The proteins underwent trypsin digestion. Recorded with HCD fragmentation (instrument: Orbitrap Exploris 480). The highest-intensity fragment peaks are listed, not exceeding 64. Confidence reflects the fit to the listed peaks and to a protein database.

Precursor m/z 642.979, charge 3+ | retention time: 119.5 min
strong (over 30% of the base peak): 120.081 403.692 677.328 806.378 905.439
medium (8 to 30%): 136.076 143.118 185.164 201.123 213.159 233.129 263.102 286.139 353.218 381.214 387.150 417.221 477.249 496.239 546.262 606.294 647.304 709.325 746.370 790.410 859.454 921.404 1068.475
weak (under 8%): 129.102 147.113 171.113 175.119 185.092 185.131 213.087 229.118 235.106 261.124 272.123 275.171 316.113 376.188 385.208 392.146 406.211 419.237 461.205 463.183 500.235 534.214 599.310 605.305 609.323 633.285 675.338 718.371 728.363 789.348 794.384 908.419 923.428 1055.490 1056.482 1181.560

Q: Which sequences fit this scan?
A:
1. LVFDEAAIFDPYEQNR (0.99)

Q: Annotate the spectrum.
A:
m/z 175.12: y1
m/z 417.22: y3
m/z 546.26: y4
m/z 709.33: y5
m/z 806.38: y6
m/z 403.69: y6++
m/z 921.40: y7
m/z 461.21: y7++
m/z 1068.48: y8
m/z 1181.56: y9
m/z 213.16: b2
m/z 675.34: b6
m/z 746.37: b7
m/z 859.45: b8
m/z 789.35: y6-NH3
m/z 728.36: b7-H2O
m/z 185.16: a2
m/z 718.37: a7
m/z 185.09: int DP-CO
m/z 213.09: int DP
m/z 233.13: int PY-CO
m/z 235.11: int FD-CO
m/z 261.12: int PY
m/z 263.10: int FD
m/z 272.12: int EAA
m/z 316.11: int DEA
m/z 376.19: int IFD
m/z 385.21: int EAAI
m/z 387.15: int DEAA
m/z 392.15: int FDE
m/z 463.18: int FDEA
m/z 120.08: imm(F)
m/z 136.08: imm(Y)

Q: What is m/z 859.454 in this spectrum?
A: The peak at m/z 859.454 is the ion b8, which here means the first 8 residues (LVFDEAAI), charge 1+.